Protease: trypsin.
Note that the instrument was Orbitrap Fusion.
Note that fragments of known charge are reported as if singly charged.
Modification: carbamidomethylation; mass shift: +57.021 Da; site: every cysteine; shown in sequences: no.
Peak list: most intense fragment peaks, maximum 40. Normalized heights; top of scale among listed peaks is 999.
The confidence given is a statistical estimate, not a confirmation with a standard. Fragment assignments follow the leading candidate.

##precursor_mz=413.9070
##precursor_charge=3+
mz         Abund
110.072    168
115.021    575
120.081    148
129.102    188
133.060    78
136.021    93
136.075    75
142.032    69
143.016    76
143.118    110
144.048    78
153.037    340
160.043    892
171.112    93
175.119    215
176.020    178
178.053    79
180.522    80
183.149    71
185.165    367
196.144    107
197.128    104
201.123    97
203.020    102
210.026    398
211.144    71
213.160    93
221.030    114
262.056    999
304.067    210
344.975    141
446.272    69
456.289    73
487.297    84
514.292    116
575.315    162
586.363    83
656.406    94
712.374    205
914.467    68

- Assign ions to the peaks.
  a2 at 185.165 | y1 at 175.119 | y6 at 712.374 | imm H at 110.072 | y5 at 575.315 | b2 at 213.160 | y4 at 446.272 | y8 at 914.467

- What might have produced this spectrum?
  IVITTHESAIR
Certainty: confident, 99%

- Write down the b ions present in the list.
  b2.

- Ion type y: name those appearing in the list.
  y1, y4, y5, y6 and y8.

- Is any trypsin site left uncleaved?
  Missed sites: 0.

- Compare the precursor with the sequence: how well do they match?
  The m/z calculates to 413.9067, so the error is +0.7 ppm.